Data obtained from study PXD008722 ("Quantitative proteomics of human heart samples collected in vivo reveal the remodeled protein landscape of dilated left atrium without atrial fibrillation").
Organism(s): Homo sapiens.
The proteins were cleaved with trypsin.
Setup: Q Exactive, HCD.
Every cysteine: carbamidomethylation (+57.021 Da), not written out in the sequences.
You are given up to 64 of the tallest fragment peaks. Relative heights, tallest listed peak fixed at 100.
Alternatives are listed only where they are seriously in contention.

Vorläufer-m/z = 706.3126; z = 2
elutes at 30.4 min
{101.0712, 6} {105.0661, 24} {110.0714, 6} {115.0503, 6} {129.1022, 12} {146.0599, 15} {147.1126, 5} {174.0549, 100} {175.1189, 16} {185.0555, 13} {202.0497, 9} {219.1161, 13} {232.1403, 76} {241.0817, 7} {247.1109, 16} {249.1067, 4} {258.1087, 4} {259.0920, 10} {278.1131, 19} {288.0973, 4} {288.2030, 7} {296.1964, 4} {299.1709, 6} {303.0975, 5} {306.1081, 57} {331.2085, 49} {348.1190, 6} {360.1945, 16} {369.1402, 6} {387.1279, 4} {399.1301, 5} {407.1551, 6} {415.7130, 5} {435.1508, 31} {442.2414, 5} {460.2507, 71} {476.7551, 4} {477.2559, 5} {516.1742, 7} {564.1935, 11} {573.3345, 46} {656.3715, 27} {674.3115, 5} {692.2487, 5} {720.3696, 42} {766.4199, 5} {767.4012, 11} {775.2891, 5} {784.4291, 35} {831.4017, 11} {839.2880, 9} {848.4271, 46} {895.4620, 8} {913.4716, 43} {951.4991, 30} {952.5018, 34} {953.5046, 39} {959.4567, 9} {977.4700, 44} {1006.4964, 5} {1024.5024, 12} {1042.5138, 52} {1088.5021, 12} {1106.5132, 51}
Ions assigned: 101.0712 = immonium Q; 175.1189 = y1; 232.1403 = y2; 241.0817 = internal-EE-H2O; 258.1087 = internal-EQ; 259.0920 = internal-EE; 278.1131 = a2; 288.0973 = b2-H2O; 306.1081 = b2; 331.2085 = y3; 348.1190 = internal-W[Dioxidation]E; 407.1551 = a3; 415.7130 = y7-H2O^2; 435.1508 = b3; 442.2414 = y4-H2O; 460.2507 = y4; 564.1935 = b4; 573.3345 = y5; 656.3715 = y6-CH4SO; 674.3115 = precursor-CH4SO^2; 692.2487 = b5; 720.3696 = y6; 775.2891 = b6-CH4SO; 784.4291 = y7-CH4SO; 831.4017 = y7-NH3; 839.2880 = b6; 848.4271 = y7; 913.4716 = y8-CH4SO; 959.4567 = y8-H2O; 977.4700 = y8; 1042.5138 = y9-CH4SO; 1088.5021 = y9-H2O; 1106.5132 = y9
Potential peptides:
- SW[Dioxidation]EEQM[Oxidation]IEVGR, probability 0.90
Modified residues: dioxidation on W2 and oxidation on M6 | Calculated mass: 1410.6085 Da | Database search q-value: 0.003 | Species: Homo sapiens | Observed mass: 1410.611 Da | Stretches of unproven order: S1-W2